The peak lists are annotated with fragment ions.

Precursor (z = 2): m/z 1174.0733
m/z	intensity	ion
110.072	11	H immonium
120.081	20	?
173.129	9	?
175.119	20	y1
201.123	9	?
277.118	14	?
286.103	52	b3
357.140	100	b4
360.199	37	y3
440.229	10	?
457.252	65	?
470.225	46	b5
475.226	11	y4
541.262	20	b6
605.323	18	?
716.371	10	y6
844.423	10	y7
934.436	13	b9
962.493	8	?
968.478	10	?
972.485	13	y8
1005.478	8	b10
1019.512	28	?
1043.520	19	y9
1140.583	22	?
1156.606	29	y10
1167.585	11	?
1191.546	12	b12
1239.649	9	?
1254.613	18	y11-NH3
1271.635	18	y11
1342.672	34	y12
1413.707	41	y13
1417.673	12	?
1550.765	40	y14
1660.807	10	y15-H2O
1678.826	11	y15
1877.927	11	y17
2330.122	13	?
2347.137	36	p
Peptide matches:
1) (fo)-DAAALAQQHAADLAQQLQDANR (0.85)
Modifications: formylation on the N-terminus; Elemental formula: C96H155N33O36; Calculated mass: 2346.1312 Da; Intensity explained: 71%; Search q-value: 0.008; Observed mass: 2346.132 Da; Order not fixed by the main ion series: D1-A3, L17-Q18, A20-N21

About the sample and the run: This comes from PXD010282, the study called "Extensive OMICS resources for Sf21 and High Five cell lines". Species in the dataset: Spodoptera frugiperda and Trichoplusia ni. Experimental condition: strain: Sf21; material: cells; extract: tryptic peptides, high pH reversed-phase prefractionated; method: MaxQuant Andromeda peak list, HCD FTMS. Digest: trypsin. Fragment m/z values are singly charged equivalents where a charge could be assigned, and as recorded otherwise.